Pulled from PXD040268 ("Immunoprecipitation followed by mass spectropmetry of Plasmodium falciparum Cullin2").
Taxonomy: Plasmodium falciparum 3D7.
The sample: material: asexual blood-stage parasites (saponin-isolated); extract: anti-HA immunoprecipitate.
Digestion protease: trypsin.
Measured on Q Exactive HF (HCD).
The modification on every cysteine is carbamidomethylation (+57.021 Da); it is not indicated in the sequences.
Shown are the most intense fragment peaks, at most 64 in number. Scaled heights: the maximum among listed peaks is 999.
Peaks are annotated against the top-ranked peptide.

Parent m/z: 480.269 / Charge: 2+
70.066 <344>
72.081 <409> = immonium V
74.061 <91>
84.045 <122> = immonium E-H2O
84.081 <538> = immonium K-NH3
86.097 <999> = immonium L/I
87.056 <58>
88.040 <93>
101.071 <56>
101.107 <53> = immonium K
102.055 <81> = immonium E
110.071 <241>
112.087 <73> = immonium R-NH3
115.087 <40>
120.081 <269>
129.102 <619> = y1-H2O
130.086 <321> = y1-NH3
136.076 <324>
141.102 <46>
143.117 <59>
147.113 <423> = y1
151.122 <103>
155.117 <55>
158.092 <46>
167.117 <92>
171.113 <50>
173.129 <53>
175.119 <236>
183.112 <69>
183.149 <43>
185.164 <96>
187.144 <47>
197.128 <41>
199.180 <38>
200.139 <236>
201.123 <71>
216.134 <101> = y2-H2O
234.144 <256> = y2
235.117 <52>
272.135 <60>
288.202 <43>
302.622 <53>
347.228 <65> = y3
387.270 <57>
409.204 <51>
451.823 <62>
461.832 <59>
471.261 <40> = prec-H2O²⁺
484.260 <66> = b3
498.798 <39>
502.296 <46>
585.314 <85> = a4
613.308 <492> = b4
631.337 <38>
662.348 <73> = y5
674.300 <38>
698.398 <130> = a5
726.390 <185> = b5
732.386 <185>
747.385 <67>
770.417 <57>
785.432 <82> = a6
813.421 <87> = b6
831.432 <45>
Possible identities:
  (+42.01)-RVWELSK [fair, 80%]
  anything else [speculative, 20%]